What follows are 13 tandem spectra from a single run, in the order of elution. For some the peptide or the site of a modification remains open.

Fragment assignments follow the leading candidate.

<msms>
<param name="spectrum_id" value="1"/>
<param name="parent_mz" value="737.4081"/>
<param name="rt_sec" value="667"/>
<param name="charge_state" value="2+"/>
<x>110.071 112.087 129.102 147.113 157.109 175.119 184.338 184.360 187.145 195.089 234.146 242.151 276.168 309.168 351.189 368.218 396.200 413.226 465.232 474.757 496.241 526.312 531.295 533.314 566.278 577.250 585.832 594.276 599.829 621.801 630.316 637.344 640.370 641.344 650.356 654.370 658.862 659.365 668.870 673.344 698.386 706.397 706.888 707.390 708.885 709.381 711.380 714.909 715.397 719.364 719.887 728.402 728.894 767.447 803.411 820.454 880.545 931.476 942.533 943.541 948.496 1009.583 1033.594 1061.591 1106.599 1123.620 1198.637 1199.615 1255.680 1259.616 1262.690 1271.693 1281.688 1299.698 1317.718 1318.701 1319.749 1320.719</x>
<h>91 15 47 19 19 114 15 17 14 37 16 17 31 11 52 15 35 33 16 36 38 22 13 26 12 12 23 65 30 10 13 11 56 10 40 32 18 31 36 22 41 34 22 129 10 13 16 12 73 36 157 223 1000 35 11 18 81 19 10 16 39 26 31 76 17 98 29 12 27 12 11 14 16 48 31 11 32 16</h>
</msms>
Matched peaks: 175.119 is y1+, 276.168 is y2+, 413.226 is y3+, 526.312 is y4+, 654.370 is y5+, 767.447 is y6+, 880.545 is y7+, 1009.583 is y8+, 1123.620 is y9+, 640.370 is y10++, 668.870 is y11++, 195.089 is b2+, 351.189 is b3+, 465.232 is b4+, 594.276 is b5+, 820.454 is b7+, 948.496 is b8+, 474.757 is b8++, 1061.591 is b9+, 531.295 is b9++, 1198.637 is b10+, 599.829 is b10++, 1299.698 is b11+, 650.356 is b11++, 157.109 is y1-H2O+, 396.200 is y3-NH3+, 637.344 is y5-NH3+, 1106.599 is y9-NH3+, 1262.690 is y10-NH3+, 577.250 is b5-NH3+, 803.411 is b7-NH3+, 931.476 is b8-NH3+, 1281.688 is b11-H2O+, 641.344 is b11-H2O++, 566.278 is a5+, 1033.594 is a9+, 1271.693 is a11+, 728.402 is prec-H2O++, 728.894 is prec-NH3++, 242.151 is internal-LQ, 110.071 is imm(H), 112.087 is imm(R-NH3)
Top candidate: HGRNEILQIHTR
Probability: 99%
Also possible: none
Mods: none | Bonds covered: 11 of 11 | Observed mass: 1472.802 Da

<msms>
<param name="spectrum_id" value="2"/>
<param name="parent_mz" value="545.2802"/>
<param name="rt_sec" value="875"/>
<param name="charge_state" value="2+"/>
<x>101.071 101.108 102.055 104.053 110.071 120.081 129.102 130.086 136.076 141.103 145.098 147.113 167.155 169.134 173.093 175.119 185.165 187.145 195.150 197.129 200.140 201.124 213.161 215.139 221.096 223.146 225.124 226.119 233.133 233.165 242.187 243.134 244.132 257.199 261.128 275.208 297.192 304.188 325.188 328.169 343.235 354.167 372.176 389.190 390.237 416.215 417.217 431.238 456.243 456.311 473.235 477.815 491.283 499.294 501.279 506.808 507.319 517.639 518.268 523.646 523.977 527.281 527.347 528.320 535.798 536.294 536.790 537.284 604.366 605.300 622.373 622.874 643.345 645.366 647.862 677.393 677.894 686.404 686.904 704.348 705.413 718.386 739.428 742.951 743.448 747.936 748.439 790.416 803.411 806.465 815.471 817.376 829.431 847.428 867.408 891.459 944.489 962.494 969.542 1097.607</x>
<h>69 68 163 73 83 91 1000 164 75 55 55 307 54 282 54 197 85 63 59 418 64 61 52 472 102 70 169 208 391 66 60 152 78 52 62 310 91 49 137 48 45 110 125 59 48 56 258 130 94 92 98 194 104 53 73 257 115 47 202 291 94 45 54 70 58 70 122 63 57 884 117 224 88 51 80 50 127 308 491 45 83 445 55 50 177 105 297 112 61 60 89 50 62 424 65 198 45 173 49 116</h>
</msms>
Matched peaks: 175.119 is y1+, 431.238 is y4+, 518.268 is y5+, 605.300 is y6+, 718.386 is y7+, 847.428 is y8+, 243.134 is b2+, 372.176 is b3+, 225.124 is b2-H2O+, 354.167 is b3-H2O+, 102.055 is a1+, 215.139 is a2+, 101.071 is imm(Q)
Top candidate: ELEISSGAQR
Probability: 95%
Also possible: none
Mods: none | Bonds covered: 6 of 9 | Observed mass: 1088.546 Da

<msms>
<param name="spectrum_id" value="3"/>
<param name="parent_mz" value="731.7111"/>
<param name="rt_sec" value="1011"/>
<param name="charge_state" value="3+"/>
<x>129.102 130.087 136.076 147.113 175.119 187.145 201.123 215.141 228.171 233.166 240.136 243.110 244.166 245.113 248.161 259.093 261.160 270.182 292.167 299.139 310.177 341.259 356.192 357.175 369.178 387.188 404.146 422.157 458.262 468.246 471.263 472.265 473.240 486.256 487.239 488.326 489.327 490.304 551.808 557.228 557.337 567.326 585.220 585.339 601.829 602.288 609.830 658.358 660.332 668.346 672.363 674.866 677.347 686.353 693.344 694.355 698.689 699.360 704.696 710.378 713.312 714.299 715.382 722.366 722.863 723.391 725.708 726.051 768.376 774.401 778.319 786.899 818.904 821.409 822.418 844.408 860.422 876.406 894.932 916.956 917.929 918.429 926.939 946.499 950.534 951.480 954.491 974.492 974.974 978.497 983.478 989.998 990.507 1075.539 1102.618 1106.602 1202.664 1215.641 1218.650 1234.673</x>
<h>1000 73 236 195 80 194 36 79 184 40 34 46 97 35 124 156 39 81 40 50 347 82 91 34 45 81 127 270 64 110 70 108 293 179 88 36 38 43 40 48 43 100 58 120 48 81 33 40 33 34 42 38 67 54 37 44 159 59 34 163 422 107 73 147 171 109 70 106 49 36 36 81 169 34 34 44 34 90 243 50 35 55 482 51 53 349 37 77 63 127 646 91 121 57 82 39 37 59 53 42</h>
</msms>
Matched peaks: 175.119 is y1+, 694.355 is y6+, 822.418 is y7+, 768.376 is y13++, 818.904 is y14++, 876.406 is y15++, 926.939 is y16++, 983.478 is y17++, 698.689 is y18+++, 228.171 is b2+, 341.259 is b3+, 557.337 is b5+, 686.353 is b12++, 786.899 is y14-CH4SO++, 844.408 is y15-CH4SO++, 917.929 is y16-H2O++, 918.429 is y16-NH3++, 951.480 is y17-CH4SO++, 974.974 is y17-NH3++, 677.347 is b12-H2O++, 710.378 is prec-CH4SO+++, 725.708 is prec-H2O+++, 458.262 is internal-KITD
Top candidate: VKITDTSFRDAHQSLM[+15.9949]ATR
Probability: 90%
Also possible: none
Mods: oxidation on M16 | Bonds covered: 9 of 18 | Observed mass: 2192.111 Da

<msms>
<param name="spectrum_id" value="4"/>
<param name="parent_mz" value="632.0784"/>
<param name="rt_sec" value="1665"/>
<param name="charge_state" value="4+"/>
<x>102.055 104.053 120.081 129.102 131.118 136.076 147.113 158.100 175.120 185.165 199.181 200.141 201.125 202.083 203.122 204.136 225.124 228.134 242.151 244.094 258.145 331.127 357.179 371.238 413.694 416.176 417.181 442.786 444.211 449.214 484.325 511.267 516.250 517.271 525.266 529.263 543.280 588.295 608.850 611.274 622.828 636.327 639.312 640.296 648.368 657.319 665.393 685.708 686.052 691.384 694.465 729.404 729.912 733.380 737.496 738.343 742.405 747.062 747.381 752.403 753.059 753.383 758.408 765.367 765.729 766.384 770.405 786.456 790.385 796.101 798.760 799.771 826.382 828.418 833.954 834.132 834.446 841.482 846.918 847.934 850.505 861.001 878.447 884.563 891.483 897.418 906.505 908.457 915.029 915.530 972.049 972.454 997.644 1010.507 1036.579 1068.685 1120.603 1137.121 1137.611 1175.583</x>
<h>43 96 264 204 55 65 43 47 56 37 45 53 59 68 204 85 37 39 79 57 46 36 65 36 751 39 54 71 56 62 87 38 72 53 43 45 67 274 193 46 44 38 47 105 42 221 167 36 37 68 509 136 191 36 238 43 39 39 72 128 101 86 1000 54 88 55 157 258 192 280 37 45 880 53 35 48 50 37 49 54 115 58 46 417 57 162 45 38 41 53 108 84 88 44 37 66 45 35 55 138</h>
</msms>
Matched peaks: -
Top candidate: unknown
Observed mass: 2524.284 Da
Seems to contain ions of: IQDSVNLISNENEKIEIGGRHDPIIVPR (5+, m/z 631.95): 175.120 is y1+, 242.151 is b2+, 357.179 is b3+, 371.238 is y3+, 444.211 is b4+, 484.325 is y4+, 543.280 is b5+, 657.319 is b6+, 694.465 is y6+, 770.405 is b7+

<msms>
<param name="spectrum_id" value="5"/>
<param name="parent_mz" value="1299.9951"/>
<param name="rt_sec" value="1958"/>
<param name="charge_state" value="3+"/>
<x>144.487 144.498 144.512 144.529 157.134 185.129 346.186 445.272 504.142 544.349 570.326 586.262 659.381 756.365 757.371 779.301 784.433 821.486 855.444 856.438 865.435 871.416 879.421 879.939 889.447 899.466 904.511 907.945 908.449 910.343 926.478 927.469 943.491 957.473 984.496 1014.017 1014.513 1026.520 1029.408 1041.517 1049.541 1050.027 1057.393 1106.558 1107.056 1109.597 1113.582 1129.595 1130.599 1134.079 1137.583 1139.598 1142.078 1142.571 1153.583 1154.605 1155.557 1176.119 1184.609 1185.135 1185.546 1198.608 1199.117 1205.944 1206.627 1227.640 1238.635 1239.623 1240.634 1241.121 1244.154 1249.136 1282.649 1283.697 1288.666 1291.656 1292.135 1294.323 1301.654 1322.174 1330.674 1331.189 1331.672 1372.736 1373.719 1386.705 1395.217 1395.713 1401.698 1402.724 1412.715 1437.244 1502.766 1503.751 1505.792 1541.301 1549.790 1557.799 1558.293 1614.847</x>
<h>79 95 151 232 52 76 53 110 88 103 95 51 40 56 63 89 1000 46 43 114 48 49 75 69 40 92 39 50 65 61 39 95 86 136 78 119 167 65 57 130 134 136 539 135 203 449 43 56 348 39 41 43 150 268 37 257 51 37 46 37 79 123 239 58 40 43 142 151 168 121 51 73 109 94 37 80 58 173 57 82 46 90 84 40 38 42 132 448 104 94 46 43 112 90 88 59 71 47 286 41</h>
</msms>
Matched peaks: 346.186 is y3+, 784.433 is y7+, 899.466 is y8+, 1109.597 is y10+, 1238.635 is y11+, 1401.698 is y12+, 1502.766 is y13+, 1139.598 is y21++, 185.129 is b2+, 889.447 is b9+, 1026.520 is b10+, 1155.557 is b11+, 1412.715 is b14+, 879.421 is b17++, 907.945 is b18++, 957.473 is b19++, 1014.017 is b20++, 1049.541 is b21++, 1106.558 is b22++, 1142.078 is b23++, 1198.608 is b24++, 1249.136 is b25++, 1330.674 is b26++, 1395.217 is b27++, 1557.799 is b30++, 927.469 is y17-H2O++, 984.496 is y18-NH3++, 1130.599 is y21-H2O++, 1291.656 is y24-NH3++, 871.416 is b9-H2O+, 1240.634 is b25-NH3++, 1322.174 is b26-NH3++, 1386.705 is b27-NH3++, 157.134 is a2+, 1294.323 is prec-NH3+++, 908.449 is b18++ isotope, 1014.513 is b20++ isotope, 1107.056 is b22++ isotope, 1142.571 is b23++ isotope, 1199.117 is b24++ isotope
Top candidate: AIVGENSFAHESGIHAHGVLANALTYEPIDPEIVGNR
Probability: 99%
Also possible: none
Mods: none | Bonds covered: 20 of 36 | Observed mass: 3896.963 Da

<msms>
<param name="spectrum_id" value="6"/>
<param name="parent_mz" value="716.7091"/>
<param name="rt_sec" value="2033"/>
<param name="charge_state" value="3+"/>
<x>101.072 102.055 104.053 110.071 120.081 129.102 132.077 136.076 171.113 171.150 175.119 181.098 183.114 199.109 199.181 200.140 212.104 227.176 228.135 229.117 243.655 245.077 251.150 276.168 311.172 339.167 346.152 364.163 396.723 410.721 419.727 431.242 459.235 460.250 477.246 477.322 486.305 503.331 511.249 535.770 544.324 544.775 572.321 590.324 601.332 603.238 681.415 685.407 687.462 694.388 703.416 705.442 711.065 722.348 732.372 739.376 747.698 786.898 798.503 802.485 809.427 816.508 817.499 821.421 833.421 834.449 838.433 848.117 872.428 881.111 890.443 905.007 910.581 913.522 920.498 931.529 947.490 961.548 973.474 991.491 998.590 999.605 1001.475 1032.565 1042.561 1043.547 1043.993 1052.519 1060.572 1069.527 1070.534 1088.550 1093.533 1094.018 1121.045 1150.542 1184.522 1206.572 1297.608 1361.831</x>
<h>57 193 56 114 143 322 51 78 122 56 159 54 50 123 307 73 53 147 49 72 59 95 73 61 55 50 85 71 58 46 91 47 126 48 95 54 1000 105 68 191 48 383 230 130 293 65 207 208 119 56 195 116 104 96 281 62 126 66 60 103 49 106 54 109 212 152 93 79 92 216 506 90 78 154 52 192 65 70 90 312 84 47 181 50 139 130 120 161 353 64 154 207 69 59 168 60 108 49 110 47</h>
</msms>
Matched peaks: 175.119 is y1+, 276.168 is y2+, 486.305 is y4+, 243.655 is y4++, 601.332 is y5+, 732.372 is y6+, 833.421 is y7+, 890.443 is y8+, 991.491 is y9+, 1088.550 is y10+, 544.775 is y10++, 364.163 is b3+, 477.246 is b4+, 703.416 is b6+, 816.508 is b7+, 931.529 is b8+, 1060.572 is b9+, 872.428 is y8-H2O+, 973.474 is y9-H2O+, 1070.534 is y10-H2O+, 535.770 is y10-H2O++, 346.152 is b3-H2O+, 459.235 is b4-H2O+, 572.321 is b5-H2O+, 685.407 is b6-H2O+, 913.522 is b8-H2O+, 1042.561 is b9-H2O+, 102.055 is a1+, 199.109 is a2+, 199.181 is internal-LI-CO, 227.176 is internal-LI, 229.117 is internal-LD, 245.077 is internal-DE, 251.150 is internal-HL, 477.322 is internal-HLIL, 687.462 is internal-PHLILL, 104.053 is imm(M), 110.071 is imm(H)
Top candidate: EPHLILLDEPTGTMDPITR
Probability: 99%
Also possible: none
Mods: none | Bonds covered: 14 of 18 | Observed mass: 2147.105 Da

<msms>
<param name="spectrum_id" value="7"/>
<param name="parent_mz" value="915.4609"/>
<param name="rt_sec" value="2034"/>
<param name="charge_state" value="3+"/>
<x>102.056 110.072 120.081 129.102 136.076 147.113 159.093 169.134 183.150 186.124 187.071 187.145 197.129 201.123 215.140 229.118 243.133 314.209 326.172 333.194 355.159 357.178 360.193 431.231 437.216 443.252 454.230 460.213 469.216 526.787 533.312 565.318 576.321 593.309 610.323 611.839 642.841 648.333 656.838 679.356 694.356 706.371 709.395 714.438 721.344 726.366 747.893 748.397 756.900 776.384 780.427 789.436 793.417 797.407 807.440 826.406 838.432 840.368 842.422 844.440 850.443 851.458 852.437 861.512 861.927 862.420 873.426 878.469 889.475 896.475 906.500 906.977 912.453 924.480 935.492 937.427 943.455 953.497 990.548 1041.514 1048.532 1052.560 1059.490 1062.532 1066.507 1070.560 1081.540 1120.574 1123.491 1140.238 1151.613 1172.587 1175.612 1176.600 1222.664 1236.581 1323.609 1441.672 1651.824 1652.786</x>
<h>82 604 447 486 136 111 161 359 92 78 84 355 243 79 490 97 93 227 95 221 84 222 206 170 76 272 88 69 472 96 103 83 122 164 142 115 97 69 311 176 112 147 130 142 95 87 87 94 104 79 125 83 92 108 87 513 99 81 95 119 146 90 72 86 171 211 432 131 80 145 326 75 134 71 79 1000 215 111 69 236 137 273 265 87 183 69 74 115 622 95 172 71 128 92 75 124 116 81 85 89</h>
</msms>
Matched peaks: 840.368 is y7+, 937.427 is y8+, 469.216 is y8++, 1123.491 is y10+, 1236.581 is y11+, 1323.609 is y12+, 215.140 is b2+, 314.209 is b3+, 443.252 is b4+, 726.366 is b7+, 797.407 is b8+, 896.475 is b9+, 953.497 is b10+, 1052.560 is b11+, 1222.664 is b13+, 873.426 is y8-CH4SO+, 437.216 is y8-CH4SO++, 460.213 is y8-H2O++, 1059.490 is y10-CH4SO+, 197.129 is b2-H2O+, 878.469 is b9-H2O+, 935.492 is b10-H2O+, 187.145 is a2+, 326.172 is internal-VEP, 357.178 is internal-GEAV, 454.230 is internal-PGEAV, 102.056 is imm(E)
Top candidate: TLVEPGEAVGVVAAQSIGEPGTQM[+15.9949]TMR
Probability: 70%
Also possible: TLVEPGEAVGVVAAQSIGEPGTQMTM[+15.9949]R, probability 30%
Observed mass: 2743.361 Da

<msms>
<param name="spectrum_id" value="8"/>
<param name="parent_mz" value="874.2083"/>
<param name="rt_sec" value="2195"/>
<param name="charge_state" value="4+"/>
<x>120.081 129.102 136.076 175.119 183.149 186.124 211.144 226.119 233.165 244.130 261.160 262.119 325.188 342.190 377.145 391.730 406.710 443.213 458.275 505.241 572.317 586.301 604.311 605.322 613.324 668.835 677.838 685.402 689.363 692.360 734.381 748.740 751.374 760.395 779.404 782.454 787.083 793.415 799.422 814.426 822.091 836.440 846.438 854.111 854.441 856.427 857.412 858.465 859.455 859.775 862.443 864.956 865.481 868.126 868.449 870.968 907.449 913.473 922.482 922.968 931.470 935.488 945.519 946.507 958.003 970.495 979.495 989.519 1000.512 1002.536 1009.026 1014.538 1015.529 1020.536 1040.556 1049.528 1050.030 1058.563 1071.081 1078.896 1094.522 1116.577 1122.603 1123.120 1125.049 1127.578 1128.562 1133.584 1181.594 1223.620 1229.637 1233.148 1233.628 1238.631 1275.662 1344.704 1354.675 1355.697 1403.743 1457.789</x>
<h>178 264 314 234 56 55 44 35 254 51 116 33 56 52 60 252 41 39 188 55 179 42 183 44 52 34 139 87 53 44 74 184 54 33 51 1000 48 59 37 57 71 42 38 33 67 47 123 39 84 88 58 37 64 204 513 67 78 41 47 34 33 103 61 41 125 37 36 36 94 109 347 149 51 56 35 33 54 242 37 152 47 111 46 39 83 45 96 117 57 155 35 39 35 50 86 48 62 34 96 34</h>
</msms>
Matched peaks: 175.119 is y1+, 458.275 is y4+, 572.317 is y5+, 685.402 is y6+, 782.454 is y7+, 391.730 is y7++, 945.519 is y8+, 1002.536 is y9+, 1116.577 is y10+, 1344.704 is y12+, 1457.789 is y13+, 922.482 is y16++, 958.003 is y17++, 1014.538 is y18++, 1071.081 is y19++, 1403.743 is y26++, 1040.556 is y30+++, 261.160 is b2+, 1127.578 is b12+, 793.415 is b23+++, 913.473 is y16-H2O++, 604.311 is b13-NH3++, 668.835 is b14-NH3++, 233.165 is a2+, 183.149 is internal-PL-CO, 186.124 is internal-GK, 211.144 is internal-PL, 262.119 is internal-FN, 325.188 is internal-PLN, 443.213 is internal-IAEE, 120.081 is imm(F), 136.076 is imm(Y)
Top candidate: IFNGAGKPLDGGPEIIAEEKLDINGYPLNPVSR
Probability: 90%
Also possible: none
Mods: none | Bonds covered: 18 of 32 | Observed mass: 3492.804 Da

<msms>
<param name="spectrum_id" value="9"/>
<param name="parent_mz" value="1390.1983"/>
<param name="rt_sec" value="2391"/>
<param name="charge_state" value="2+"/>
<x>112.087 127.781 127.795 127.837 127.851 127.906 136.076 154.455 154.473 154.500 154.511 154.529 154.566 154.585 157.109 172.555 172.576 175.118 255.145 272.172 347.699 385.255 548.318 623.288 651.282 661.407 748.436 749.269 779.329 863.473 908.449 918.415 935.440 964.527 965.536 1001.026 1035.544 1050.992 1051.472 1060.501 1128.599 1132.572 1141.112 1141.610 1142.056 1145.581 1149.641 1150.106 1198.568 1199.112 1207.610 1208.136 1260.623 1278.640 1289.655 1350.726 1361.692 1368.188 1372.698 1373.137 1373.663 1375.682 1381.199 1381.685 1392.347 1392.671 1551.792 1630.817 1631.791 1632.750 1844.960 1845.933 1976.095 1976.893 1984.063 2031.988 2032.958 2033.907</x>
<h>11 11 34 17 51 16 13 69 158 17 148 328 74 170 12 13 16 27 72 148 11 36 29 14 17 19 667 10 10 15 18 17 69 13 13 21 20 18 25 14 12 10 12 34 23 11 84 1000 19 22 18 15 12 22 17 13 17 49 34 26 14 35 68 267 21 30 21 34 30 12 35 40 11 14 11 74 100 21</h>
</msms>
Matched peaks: 175.118 is y1+, 272.172 is y2+, 385.255 is y3+, 548.318 is y4+, 661.407 is y5+, 748.436 is y6+, 863.473 is y7+, 964.527 is y8+, 1035.544 is y9+, 1278.640 is y11+, 1844.960 is y16+, 1001.026 is y17++, 1150.106 is y20++, 1207.610 is y21++, 651.282 is b6+, 779.329 is b7+, 935.440 is b8+, 1145.581 is b10+, 1630.817 is b14+, 908.449 is b16++, 157.109 is y1-H2O+, 255.145 is y2-NH3+, 1132.572 is y10-NH3+, 1260.623 is y11-H2O+, 1141.112 is y20-H2O++, 1141.610 is y20-NH3++, 1199.112 is y21-NH3++, 918.415 is b8-NH3+, 1050.992 is b19-H2O++, 1051.472 is b19-NH3++, 623.288 is a6+, 1381.199 is prec-H2O++, 1381.685 is prec-NH3++, 112.087 is imm(R-NH3), 136.076 is imm(Y), 965.536 is y8+ isotope
Top candidate: AMYDGIQRPLNEIENATDSIYIPR
Probability: 99%
Also possible: none
Mods: none | Bonds covered: 17 of 23 | Observed mass: 2778.382 Da

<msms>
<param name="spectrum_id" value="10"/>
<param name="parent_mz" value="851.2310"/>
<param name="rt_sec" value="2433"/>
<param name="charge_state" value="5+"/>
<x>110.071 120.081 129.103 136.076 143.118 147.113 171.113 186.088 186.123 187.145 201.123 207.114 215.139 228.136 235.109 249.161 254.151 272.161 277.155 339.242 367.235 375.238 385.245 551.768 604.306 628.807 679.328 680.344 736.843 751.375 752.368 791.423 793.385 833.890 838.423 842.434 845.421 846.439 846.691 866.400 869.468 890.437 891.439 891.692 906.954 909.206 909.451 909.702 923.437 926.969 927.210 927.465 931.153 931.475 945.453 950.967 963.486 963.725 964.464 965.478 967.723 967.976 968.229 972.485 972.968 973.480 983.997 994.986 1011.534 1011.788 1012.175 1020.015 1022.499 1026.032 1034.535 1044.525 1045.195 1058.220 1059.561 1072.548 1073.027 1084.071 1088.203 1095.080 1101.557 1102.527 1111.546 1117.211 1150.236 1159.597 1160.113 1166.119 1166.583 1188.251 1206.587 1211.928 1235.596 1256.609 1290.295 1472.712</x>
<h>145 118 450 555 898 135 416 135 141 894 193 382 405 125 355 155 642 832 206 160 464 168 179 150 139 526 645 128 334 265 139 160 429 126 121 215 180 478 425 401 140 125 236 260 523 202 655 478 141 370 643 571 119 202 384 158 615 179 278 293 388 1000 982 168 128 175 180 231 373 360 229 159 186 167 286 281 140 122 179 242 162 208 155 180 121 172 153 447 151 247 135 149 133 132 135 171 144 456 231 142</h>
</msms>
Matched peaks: 375.238 is y3+, 604.306 is y6+, 751.375 is y7+, 866.400 is y8+, 965.478 is y9+, 1102.527 is y10+, 551.768 is y10++, 1256.609 is y12+, 628.807 is y12++, 679.328 is y13++, 736.843 is y14++, 793.385 is y15++, 906.954 is y17++, 963.486 is y18++, 1101.557 is y20++, 1044.525 is y28+++, 1088.203 is y29+++, 1117.211 is y30+++, 1150.236 is y31+++, 1188.251 is y32+++, 1211.928 is y33+++, 1235.596 is y34+++, 171.113 is b2+, 272.161 is b3+, 385.245 is b4+, 1011.534 is y19-NH3++, 254.151 is b3-H2O+, 367.235 is b4-H2O+, 143.118 is a2+, 186.088 is internal-AN, 186.123 is internal-GK, 187.145 is internal-IT-CO, 201.123 is internal-VT, 207.114 is internal-YA-CO, 215.139 is internal-IT, 228.136 is internal-IN, 235.109 is internal-YA, 249.161 is internal-IY-CO, 277.155 is internal-IY, 110.071 is imm(H), 120.081 is imm(F), 136.076 is imm(Y)
Top candidate: GITIYAANVSMVHEYSGKEYLINLIDTPGHVDFGGDVTR
Probability: 99%
Also possible: none
Mods: none | Bonds covered: 23 of 38 | Observed mass: 4251.119 Da

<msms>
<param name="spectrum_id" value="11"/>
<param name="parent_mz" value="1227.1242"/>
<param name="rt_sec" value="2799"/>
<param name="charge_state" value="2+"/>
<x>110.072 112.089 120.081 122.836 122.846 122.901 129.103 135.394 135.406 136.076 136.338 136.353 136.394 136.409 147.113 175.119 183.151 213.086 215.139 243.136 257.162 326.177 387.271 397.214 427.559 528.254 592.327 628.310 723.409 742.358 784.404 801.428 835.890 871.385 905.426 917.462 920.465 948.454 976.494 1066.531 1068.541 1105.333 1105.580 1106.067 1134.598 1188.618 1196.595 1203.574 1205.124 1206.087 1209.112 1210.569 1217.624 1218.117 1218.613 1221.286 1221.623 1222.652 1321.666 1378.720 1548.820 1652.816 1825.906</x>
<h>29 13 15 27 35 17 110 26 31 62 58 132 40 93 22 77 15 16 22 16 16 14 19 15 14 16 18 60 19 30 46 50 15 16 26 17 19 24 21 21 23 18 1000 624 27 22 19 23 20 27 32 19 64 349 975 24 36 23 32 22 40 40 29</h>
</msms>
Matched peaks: 175.119 is y1+, 387.271 is y3+, 801.428 is y7+, 1134.598 is y10+, 1548.820 is y14+, 1825.906 is y16+, 1105.580 is y19++, 628.310 is b5+, 742.358 is b6+, 905.426 is b7+, 1652.816 is b14+, 257.162 is y2-NH3+, 784.404 is y7-NH3+, 1218.117 is prec-H2O++, 1218.613 is prec-NH3++, 215.139 is internal-EI-CO, 243.136 is internal-EI, 528.254 is internal-PMGEI, 112.089 is imm(R-NH3), 120.081 is imm(F), 136.076 is imm(Y)
Top candidate: QDLRDNYPFGIFSVPMGEIVR
Probability: 90%
Also possible: none
Mods: none | Bonds covered: 8 of 20 | Observed mass: 2452.234 Da

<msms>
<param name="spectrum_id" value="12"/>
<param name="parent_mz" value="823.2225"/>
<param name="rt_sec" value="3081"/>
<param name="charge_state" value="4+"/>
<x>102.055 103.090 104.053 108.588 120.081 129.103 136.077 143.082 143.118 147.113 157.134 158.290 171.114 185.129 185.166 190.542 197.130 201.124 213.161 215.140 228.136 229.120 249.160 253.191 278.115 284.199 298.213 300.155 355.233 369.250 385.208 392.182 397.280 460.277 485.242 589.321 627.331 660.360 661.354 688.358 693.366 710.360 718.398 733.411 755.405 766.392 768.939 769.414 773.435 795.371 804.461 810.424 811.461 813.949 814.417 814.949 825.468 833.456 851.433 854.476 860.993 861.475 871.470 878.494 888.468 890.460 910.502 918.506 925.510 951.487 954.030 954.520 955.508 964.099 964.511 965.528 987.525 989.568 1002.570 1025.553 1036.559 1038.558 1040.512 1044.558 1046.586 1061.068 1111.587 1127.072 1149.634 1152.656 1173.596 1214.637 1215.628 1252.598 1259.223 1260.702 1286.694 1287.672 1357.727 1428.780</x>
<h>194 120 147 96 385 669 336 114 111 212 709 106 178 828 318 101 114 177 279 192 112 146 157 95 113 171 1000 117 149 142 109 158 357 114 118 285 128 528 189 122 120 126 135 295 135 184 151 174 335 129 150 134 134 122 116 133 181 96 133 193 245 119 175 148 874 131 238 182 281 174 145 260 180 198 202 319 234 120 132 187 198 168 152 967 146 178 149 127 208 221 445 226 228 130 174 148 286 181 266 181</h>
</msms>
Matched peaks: 147.113 is y1+, 460.277 is y4+, 589.321 is y5+, 660.360 is y6+, 773.435 is y7+, 888.468 is y8+, 987.525 is y9+, 1044.558 is y10+, 1173.596 is y11+, 1286.694 is y12+, 1357.727 is y13+, 1428.780 is y14+, 185.129 is b2+, 298.213 is b3+, 397.280 is b4+, 825.468 is b17++, 1002.570 is b21++, 1259.223 is b26++, 129.103 is y1-H2O+, 755.405 is y15-H2O++, 157.134 is a2+, 228.136 is internal-VAG, 284.199 is internal-LVA, 300.155 is internal-VEA, 355.233 is internal-ALVA, 385.208 is internal-AALE, 102.055 is imm(E)
Top candidate: AILVAGGVEANEARVKALVAALEGVDIAEAIEK
Probability: 99%
Also possible: none
Mods: none | Bonds covered: 16 of 32 | Observed mass: 3288.861 Da

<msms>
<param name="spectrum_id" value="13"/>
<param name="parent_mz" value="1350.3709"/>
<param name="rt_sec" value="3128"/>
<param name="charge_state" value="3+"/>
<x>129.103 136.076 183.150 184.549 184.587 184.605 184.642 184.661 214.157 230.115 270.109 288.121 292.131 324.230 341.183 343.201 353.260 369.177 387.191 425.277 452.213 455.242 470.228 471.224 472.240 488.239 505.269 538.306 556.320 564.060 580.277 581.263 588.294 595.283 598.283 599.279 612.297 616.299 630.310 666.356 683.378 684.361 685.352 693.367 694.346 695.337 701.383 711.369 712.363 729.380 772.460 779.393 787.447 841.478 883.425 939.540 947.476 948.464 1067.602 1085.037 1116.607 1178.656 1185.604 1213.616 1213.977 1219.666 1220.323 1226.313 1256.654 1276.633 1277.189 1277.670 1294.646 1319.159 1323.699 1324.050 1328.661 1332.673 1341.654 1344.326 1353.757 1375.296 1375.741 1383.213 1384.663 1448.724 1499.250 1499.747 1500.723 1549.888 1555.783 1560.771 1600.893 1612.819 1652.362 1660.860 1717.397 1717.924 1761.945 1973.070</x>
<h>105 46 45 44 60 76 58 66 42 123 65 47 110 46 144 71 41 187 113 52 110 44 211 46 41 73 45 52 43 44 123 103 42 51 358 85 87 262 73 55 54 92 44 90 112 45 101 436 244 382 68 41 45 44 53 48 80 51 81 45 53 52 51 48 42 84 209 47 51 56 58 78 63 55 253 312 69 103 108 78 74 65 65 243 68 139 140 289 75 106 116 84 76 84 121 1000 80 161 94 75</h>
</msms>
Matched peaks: 772.460 is y7+, 1549.888 is y14+, 1761.945 is y16+, 1219.666 is y22++, 1383.213 is y25++, 1448.724 is y26++, 1499.250 is y27++, 1555.783 is y28++, 1660.860 is y30++, 1717.397 is y31++, 288.121 is b3+, 387.191 is b4+, 488.239 is b5+, 616.299 is b6+, 729.380 is b7+, 1652.362 is y30-NH3++, 270.109 is b3-H2O+, 369.177 is b4-H2O+, 470.228 is b5-H2O+, 598.283 is b6-H2O+, 599.279 is b6-NH3+, 711.369 is b7-H2O+, 712.363 is b7-NH3+, 701.383 is a7+, 230.115 is internal-TQ, 324.230 is internal-IPI, 343.201 is internal-TQI, 425.277 is internal-PILT, 556.320 is internal-PILTM, 136.076 is imm(Y), 1499.747 is y27++ isotope
Top candidate: EGTVTQIPILTMPDDDITHPIPDLTGYITEGQIVLSR
Probability: 90%
Also possible: none
Mods: none | Bonds covered: 13 of 36 | Observed mass: 4048.091 Da

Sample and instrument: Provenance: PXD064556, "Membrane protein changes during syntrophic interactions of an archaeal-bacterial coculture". The study covers Nitratidesulfovibrio vulgaris str. Hildenborough and Methanococcus maripaludis S2. The sample: treatment: monoculture; material: whole cells; medium: CCMA medium, anaerobic, 37 °C; time: stationary phase. The sample was digested using trypsin. Instrument: Orbitrap Exploris 480, HCD.